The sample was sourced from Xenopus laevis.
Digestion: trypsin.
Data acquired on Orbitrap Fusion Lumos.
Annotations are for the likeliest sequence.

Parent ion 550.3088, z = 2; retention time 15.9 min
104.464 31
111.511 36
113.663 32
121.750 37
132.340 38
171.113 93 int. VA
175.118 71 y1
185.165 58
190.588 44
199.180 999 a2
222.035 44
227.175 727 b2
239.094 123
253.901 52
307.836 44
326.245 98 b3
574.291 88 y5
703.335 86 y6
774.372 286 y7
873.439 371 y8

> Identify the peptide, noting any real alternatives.
IIVAEQEAAR (0.99)

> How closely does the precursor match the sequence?
theoretical_mz=550.3089; error=-0.3 ppm.

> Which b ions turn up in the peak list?
b2 and b3.

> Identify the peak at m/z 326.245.
The annotation at m/z 326.245 is b3, which stands for the first 3 residues (IIV), charge 1+.